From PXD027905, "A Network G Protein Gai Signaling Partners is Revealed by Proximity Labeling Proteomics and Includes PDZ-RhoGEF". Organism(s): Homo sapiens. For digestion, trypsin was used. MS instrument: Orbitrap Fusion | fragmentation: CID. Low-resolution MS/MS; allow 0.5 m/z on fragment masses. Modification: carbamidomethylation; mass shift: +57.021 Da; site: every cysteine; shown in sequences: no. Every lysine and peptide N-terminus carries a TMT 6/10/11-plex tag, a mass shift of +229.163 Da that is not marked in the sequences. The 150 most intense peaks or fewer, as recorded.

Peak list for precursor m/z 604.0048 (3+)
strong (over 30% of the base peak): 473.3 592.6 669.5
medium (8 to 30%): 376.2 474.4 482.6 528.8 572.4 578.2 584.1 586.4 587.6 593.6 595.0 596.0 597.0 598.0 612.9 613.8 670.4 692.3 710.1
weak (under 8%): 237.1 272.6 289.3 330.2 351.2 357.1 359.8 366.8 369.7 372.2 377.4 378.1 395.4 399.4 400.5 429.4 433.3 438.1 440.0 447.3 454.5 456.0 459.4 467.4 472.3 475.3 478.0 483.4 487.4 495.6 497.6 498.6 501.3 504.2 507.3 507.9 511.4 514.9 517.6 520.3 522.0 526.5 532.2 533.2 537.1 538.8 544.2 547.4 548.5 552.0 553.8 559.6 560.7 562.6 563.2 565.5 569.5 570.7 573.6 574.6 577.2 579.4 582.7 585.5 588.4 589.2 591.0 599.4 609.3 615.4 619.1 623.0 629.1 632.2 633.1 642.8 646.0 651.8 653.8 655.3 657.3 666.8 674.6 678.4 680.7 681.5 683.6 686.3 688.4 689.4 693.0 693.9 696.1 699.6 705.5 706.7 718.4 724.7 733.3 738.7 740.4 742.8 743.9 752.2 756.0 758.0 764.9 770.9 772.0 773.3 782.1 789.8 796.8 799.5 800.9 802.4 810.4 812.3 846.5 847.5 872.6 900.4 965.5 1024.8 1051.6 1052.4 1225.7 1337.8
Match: M[+15.9949]ELLGCQFIPK
Assignment confidence: 0.99
Modified residues: oxidation on M1
Precursor mass error: -0.5 ppm
Bonds covered: 3 of 10
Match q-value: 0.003
Source protein: Discoidin, CUB and LCCL domain-containing protein 2 (DCBLD2, Q96PD2)
Organism: Homo sapiens
Observed mass: 1808.993 Da
Fragment annotation: y1+ at 376.2, y2+ at 473.3, y3+ at 586.4, b8++ at 612.9, b9+ at 1337.8, b9++ at 669.5, precursor-H2O+++ at 598.0, y2+ iso1 at 474.4